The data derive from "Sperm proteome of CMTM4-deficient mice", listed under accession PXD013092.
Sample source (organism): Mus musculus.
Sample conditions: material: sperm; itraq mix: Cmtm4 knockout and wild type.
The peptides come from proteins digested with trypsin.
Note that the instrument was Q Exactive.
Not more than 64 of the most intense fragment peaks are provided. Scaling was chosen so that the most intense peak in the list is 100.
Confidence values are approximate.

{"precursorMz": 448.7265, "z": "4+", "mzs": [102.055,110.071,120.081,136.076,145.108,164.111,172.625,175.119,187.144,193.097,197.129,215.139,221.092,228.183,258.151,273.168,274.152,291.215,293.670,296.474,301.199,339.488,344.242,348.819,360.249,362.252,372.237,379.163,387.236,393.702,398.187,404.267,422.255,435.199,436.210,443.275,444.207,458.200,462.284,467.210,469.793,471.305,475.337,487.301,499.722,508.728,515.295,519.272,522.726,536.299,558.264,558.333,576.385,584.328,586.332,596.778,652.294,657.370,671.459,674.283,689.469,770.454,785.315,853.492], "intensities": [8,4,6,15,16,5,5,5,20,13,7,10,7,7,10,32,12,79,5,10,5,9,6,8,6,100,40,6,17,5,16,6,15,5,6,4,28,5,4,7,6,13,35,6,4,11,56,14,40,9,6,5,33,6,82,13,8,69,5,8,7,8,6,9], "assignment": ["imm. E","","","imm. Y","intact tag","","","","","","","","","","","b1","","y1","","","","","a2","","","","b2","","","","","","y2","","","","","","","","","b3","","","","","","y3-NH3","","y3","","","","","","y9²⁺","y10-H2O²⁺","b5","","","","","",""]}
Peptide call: [+144.1021]-QVVEGGYEVLNMK[+144.1021], carrying a calcium ion in place of two protons (+37.947 Da) at an undetermined site, probability 90%
Protein match: L-lactate dehydrogenase C chain (Ldhc, P00342)
Location: 233-245
Protein's organism: Mus musculus